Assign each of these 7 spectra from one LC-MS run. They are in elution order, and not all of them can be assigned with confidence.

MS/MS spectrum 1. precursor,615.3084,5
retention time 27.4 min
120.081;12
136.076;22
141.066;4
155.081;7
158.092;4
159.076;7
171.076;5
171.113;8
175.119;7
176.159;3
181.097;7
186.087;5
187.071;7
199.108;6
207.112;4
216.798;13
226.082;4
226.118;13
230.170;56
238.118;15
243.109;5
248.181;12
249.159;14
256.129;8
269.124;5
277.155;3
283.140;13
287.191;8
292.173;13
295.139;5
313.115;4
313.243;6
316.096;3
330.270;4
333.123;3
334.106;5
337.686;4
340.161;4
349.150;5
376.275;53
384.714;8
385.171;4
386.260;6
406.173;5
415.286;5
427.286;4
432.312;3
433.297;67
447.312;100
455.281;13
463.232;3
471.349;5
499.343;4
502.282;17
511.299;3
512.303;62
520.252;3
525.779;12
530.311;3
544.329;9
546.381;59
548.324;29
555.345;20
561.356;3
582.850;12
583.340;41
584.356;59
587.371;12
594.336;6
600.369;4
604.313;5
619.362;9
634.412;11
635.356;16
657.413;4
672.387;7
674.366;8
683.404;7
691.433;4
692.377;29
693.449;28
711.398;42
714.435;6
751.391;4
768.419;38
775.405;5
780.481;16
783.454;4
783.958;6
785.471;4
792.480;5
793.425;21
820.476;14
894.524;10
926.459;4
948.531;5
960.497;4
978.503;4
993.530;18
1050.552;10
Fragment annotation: y1 +K(tmt) (376.275), y2 +G (433.297), y3 +D (548.324), y4 +S (635.356), y5 +G (692.377), y6 +T (793.425), y8 +GQ (978.503), b1 +(tmt)-G (287.191), b3 +PA (455.281), b4 +G (512.303), b5 +A (583.340), b6 +Q (711.398), b7 +G (768.419), b9 +PQ (993.530), b10 +G (1050.552), y2-H2O (415.286), y3-H2O (530.311), y5-H2O (674.366), y5-H2O(2+) (337.686), y8-H2O (960.497), b7-NH3 (751.391), a3 (427.286), a5 (555.345), a6 (683.404), int(PAG) (226.118), int(GPT-H2O) (238.118), int(GPT) (256.129), int(QGP) (283.140), int(GEM(ox)-H2O) (316.096), int(M(ox)GQ) (333.123), int(GEM(ox)) (334.106), int(GPQG) (340.161), int(PTGE) (385.171), intact tag (230.170)
Top hit: (tmt)-GPAGAQGPQGPTGLSGPTGEM(ox)GQTGSDGK(tmt) as its M+1 isotope 0.70; else (tmt)-GPAGAQGPQGPTGLSGP(ox)TGEMGQTGSDGK(tmt) as its M+1 isotope 0.15; else (tmt)-GPAGAQGPQGP(ox)TGLSGPTGEMGQTGSDGK(tmt) as its M+1 isotope 0.15

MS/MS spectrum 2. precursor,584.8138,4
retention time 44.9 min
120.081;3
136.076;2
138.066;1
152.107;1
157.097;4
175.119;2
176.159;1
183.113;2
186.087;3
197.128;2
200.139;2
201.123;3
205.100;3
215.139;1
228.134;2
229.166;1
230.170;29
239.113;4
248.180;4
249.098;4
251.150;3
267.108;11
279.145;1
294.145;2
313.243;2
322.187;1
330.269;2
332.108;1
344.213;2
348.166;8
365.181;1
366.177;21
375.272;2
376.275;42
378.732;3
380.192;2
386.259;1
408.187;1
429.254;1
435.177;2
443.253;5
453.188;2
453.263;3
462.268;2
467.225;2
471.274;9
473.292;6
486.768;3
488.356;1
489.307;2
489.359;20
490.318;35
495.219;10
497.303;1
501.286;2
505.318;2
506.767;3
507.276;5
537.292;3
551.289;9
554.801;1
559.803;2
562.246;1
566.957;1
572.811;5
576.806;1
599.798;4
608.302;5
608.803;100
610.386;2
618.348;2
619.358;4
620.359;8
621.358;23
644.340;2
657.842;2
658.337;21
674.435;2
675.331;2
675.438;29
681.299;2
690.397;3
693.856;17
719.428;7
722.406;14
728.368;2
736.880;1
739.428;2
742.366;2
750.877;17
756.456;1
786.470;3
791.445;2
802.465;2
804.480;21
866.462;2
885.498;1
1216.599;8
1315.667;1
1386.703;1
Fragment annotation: y1 +K(tmt) (376.275), y2 +N (490.318), y3 +M (621.358), y4 +T (722.406), b4 (756.456), b4(2+) (378.732), b5 +E (885.498), b5(2+) (443.253), b6(2+) +S (486.768), b7(2+) +E (551.289), b8 +D (1216.599), b8(2+) (608.803), b9 +V (1315.667), b9(2+) (658.337), b10 +A (1386.703), b10(2+) (693.856), b11(2+) +N (750.877), y2-NH3 (473.292), b2-NH3 (497.303), b3-NH3 (610.386), b4-NH3 (739.428), b8-H2O(2+) (599.798), b11-NH3(2+) (742.366), int(AN) (186.087), int(LT-H2O) (197.128), int(NL-CO) (200.139), int(LT) (215.139), int(NL) (228.134), int(SED) (332.108), intact tag (230.170)
Top hit: (tmt)-RQIEESEDVANLTMNK(tmt) as its M+1 isotope 0.99

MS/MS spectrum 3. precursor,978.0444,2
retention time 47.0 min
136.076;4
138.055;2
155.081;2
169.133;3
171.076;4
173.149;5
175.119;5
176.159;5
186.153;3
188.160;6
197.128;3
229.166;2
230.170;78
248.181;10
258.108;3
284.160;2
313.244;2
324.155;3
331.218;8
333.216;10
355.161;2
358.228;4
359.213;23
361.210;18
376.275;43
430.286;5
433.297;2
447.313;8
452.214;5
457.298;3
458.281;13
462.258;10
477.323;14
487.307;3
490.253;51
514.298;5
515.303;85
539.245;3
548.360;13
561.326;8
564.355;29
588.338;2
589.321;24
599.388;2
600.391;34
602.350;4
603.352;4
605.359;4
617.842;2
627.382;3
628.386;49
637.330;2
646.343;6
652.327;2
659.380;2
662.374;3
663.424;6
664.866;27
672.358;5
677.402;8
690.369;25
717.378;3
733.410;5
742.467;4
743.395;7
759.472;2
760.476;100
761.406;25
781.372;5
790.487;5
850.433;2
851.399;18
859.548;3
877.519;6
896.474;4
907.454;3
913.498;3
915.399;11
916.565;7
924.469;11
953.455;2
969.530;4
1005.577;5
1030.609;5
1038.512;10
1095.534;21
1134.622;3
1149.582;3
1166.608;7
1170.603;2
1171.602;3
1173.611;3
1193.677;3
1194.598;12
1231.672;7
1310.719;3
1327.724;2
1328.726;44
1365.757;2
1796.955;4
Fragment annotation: y1 +K(tmt) (376.275), y2 +T (477.323), y3 +S (564.355), y4 +V (663.424), y5 +P (760.476), y6 +V (859.548), y7 +G (916.565), y8 +N (1030.609), y9 +Y (1193.677), y11 +TA (1365.757), b1 +(tmt)-M (361.210), b2 +E (490.253), b3 +V (589.321), b4 +T (690.369), b5 +A (761.406), b6 +Y (924.469), b7 +N (1038.512), b8 +G (1095.534), b9 +V (1194.598), y5-H2O (742.467), y9-H2O(2+) (588.338), b4-H2O (672.358), b5-H2O (743.395), a1 (333.216), a2 (462.258), a3 (561.326), a4 (662.374), a5 (733.410), a6 (896.474), a9 (1166.608), int(VP-CO) (169.133), int(VP) (197.128), int(PVS) (284.160), Y immonium (136.076), intact tag (230.170)
Top hit: (tmt)-MEVTAYNGVPVSTK(tmt) as its M+1 isotope 0.99

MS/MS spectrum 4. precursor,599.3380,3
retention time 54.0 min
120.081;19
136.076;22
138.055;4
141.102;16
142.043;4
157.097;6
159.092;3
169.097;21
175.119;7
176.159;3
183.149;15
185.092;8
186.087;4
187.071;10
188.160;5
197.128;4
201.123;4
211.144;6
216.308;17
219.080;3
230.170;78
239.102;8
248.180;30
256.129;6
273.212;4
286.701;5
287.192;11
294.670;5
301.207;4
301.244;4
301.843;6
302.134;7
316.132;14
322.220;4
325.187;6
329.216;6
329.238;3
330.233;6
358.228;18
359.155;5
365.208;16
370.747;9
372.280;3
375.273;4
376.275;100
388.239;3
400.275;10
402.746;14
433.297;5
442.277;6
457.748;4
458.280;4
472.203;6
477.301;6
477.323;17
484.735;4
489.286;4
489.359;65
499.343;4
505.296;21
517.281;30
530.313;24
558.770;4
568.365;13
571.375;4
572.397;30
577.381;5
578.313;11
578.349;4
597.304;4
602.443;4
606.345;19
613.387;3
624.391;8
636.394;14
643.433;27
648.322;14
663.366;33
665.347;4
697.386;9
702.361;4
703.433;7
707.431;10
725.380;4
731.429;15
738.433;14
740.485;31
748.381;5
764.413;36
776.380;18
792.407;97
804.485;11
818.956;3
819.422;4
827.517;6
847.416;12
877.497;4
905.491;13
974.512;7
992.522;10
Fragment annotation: y1 +K(tmt) (376.275), y2 +T (477.323), y3 +F (624.391), y4 +N (738.433), b1 +(tmt)-A (301.207), b2 +S (388.239), b3 +E (517.281), b4 +M (648.322), b5 +Q (776.380), b6 +A (847.416), a1 (273.212), a3 (489.286), a5 (748.381), a6 (819.422), F immonium (120.081), intact tag (230.170)
Top hit: (tmt)-ASEMQAPINFTK(tmt) as its M+1 isotope 0.90

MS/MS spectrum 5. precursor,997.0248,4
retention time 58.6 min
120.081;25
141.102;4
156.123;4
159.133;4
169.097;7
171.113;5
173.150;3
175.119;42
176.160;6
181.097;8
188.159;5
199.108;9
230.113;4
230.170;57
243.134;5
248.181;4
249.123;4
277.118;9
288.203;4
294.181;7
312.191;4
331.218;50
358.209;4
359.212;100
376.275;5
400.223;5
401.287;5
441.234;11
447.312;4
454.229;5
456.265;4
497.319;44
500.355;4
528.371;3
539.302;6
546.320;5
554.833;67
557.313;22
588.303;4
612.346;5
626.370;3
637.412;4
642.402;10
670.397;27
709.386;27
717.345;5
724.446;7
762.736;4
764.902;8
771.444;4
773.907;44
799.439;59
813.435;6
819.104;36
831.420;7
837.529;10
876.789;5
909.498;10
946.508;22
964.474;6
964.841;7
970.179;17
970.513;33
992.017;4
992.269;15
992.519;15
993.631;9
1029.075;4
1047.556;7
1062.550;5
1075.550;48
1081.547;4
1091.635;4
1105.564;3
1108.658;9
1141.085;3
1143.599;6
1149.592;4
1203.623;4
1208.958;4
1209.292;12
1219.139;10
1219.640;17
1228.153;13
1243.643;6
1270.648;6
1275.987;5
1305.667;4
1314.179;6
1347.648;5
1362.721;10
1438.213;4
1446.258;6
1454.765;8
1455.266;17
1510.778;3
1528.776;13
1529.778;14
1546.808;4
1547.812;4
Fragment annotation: y1 +R (175.119), y2 +I (288.203), y3 +L (401.287), y4 +V (500.355), y5 +H (637.412), y6 +S (724.446), y7 +L (837.529), y8 +R (993.631), y8(2+) (497.319), y9 +D (1108.658), y9(2+) (554.833), y10(2+) +D (612.346), y12(2+) +GH (709.386), y13 +E (1546.808), y13(2+) (773.907), y14(2+) +D (831.420), y16(2+) +HE (964.474), y19(2+) +GLK(tmt) (1228.153), y19(3+) (819.104), y21(2+) +GD (1314.179), y24(2+) +PAL (1454.765), y24(3+) (970.179), y30(3+) (1208.958), b1 +(tmt)-E (359.212), b2 +P (456.265), b3 +T (557.313), b4 +I (670.397), b5 +E (799.439), b6 +F (946.508), b7 +E (1075.550), b9 +PA (1243.643), b12 +LGD (1528.776), b18(2+) (1219.139), b22(2+) (1438.213), y9-NH3 (1091.635), y9-NH3(2+) (546.320), y13-NH3 (1529.778), y13-H2O(2+) (764.902), y19-NH3(2+) (1219.640), y21-NH3(2+) (1305.667), y24-NH3(2+) (1446.258), b3-H2O (539.302), a1 (331.218), a4 (642.402), a5 (771.444), a7 (1047.556), precursor-H2O(4+) (992.017), precursor-NH3(4+) (992.269), int(PA-CO) (141.102), int(PA) (169.097), int(LG) (171.113), int(PT-H2O) (181.097), int(PT) (199.108), int(IE) (243.134), int(EF-CO) (249.123), int(EF) (277.118), int(PTI-H2O) (294.181), int(PTI) (312.191), int(PTIE) (441.234), int(PALGD) (454.229), int(GLK(tmt)) (528.371), int(PTIEF) (588.303), int(PTIEFE) (717.345), F immonium (120.081), intact tag (230.170), y24(3+) 13C (970.513), precursor-NH3(4+) 13C (992.519), y30(3+) 13C (1209.292), y24(2+) 13C (1455.266), y13 13C (1547.812)
Top hit: (tmt)-EPTIEFEPALGDGLK(tmt)HEDEGHDDRLSHVLIR as its M+2 isotope 0.99

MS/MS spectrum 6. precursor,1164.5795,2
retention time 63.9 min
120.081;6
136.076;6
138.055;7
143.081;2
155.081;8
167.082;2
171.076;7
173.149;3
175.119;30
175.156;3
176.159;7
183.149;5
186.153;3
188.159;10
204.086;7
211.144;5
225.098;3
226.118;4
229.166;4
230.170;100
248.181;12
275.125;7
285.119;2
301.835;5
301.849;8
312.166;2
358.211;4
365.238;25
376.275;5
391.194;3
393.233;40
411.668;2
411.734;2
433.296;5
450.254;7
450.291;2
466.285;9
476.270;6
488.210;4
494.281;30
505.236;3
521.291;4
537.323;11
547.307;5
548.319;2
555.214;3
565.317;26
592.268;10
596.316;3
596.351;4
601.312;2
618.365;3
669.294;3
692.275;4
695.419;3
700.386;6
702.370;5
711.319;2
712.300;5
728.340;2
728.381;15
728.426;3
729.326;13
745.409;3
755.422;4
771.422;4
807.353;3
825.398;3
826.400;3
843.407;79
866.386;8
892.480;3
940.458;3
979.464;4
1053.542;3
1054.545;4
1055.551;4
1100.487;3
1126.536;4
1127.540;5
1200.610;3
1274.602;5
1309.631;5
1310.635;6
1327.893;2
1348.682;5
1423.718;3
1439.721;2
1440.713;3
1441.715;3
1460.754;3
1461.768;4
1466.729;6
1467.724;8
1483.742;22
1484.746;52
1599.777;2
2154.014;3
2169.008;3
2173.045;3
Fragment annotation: y1 +R (175.119), y3 +TD (391.194), y4 +N (505.236), y5 +S (592.268), y6 +H (729.326), y7 +H (866.386), y8 +L (979.464), y9 +F (1126.536), y12 +PIF (1483.742), b1 +(tmt)-Y (393.233), b2 +T (494.281), b3 +A (565.317), b4 +Y (728.381), b5 +D (843.407), b6 +P (940.458), b7 +I (1053.542), b8 +F (1200.610), b10 +FL (1460.754), y4-NH3 (488.210), y6-H2O (711.319), y6-NH3 (712.300), b2-H2O (476.270), b3-H2O (547.307), b5-H2O (825.398), a1 (365.238), a2 (466.285), a3 (537.323), a4 (700.386), int(PI-CO) (183.149), int(PI) (211.144), int(HS) (225.098), int(HH) (275.125), int(PIF) (358.211), int(PIFFL) (618.365), int(PIFFLH) (755.422), F immonium (120.081), Y immonium (136.076), intact tag (230.170), b5-H2O 13C (826.400), b7 13C (1054.545), b7 13C2 (1055.551), y9 13C (1127.540), b10 13C (1461.768), y12 13C (1484.746)
Top hit: (tmt)-YTAYDPIFFLHHSNTDR as its M+2 isotope 0.99

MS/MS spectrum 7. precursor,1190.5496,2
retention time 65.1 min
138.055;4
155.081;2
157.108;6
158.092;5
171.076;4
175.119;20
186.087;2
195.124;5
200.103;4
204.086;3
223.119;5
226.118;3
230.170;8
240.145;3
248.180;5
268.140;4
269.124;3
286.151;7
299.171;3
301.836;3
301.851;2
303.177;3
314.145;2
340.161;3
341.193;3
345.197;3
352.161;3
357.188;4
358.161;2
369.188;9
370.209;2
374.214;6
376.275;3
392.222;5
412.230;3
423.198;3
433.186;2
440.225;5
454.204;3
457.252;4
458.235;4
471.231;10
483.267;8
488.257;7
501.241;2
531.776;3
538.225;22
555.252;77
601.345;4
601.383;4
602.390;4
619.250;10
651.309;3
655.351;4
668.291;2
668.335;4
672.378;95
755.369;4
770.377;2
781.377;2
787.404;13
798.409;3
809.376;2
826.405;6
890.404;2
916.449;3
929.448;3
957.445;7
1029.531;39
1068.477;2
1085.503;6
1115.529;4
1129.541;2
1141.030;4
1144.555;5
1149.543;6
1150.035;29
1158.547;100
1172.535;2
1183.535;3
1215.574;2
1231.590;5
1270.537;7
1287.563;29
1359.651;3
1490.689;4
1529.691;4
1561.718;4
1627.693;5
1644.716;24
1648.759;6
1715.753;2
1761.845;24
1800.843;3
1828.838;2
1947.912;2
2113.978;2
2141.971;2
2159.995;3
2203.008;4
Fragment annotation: y1 +R (175.119), y2 +Q (303.177), y3 +A (374.214), y4 +N (488.257), y5 +I (601.345), y6 +A (672.378), y7 +D (787.404), y8 +E (916.449), y9 +L (1029.531), y10 +D (1144.555), y11 +S (1231.590), y12 +Q (1359.651), y13 +M (1490.689), y14 +A (1561.718), y15 +S (1648.759), y16 +I (1761.845), y18 +AD (1947.912), b3 +RM(ox)E (433.186), b5 +AD (619.250), b8 +ISA (890.404), y1-H2O (157.108), y1-NH3 (158.092), y2-NH3 (286.151), y3-NH3 (357.188), y4-NH3 (471.231), y6-NH3 (655.351), y7-NH3 (770.377), y20-CH4SO (2159.995), b2-CH4SO (240.145), b3-CH4SO (369.188), b4-CH4SO (440.225), b5-CH4SO (555.252), b6-CH4SO (668.335), b7-CH4SO (755.369), b8-CH4SO (826.405), b9-CH4SO (957.445), b10-CH4SO (1085.503), b11-CH4SO (1172.535), b12-CH4SO (1287.563), b14-CH4SO (1529.691), b15-CH4SO (1644.716), b16-CH4SO (1715.753), b17-CH4SO (1828.838), b20-CH4SO (2141.971), precursor-CH4SO(2+) (1158.547), int(AIN) (299.171), int(NAQ) (314.145), int(DLE) (358.161), int(AINA) (370.209)
Top hit: RM(ox)EADISAMQSDLEDAINAQR 0.99

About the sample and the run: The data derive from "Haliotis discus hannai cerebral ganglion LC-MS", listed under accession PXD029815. Organism: Haliotis discus hannai. Experimental condition: run type: fraction series; material: cerebral ganglion; time of day: 00:00 (group D) and 12:00 (group L) mixed in TMT set. The peptides come from proteins digested with trypsin. MS instrument: LTQ FT | fragmentation: HCD.